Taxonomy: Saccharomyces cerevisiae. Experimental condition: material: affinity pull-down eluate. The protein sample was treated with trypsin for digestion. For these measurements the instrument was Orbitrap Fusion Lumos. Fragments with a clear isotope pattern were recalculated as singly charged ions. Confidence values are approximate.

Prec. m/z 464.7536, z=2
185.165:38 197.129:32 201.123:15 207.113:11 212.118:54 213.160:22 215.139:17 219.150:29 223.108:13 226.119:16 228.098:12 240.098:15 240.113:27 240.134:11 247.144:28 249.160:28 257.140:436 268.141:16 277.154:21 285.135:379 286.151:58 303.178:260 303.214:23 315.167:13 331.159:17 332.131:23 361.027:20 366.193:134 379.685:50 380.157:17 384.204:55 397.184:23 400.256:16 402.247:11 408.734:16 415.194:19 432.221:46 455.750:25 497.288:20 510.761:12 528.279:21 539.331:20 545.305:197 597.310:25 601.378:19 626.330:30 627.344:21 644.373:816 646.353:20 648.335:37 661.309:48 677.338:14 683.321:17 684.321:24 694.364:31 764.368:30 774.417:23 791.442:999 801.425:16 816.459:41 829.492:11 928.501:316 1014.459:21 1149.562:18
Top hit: HFVLEQR
ID confidence: 99%
Molecular formula: C42H65N13O11; Explained intensity: 81%; Bond coverage: 5 of 6; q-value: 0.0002; Observed mass: 927.493 Da
Assigned peaks: 185.17 = int. VL-28, 213.16 = int. VL, 219.15 = int. FV-28, 247.14 = int. FV, 257.14 = a2, 285.14 = b2, 286.15 = y2-17, 303.18 = y2, 366.19 = b3-18, 384.20 = b3, 415.19 = y3-17, 432.22 = y3, 455.75 = precursor-18^2+, 497.29 = b4, 528.28 = y4-17, 545.31 = y4, 626.33 = b5, 627.34 = y5-17, 644.37 = y5, 774.42 = y6-17, 791.44 = y6, 928.50 = precursor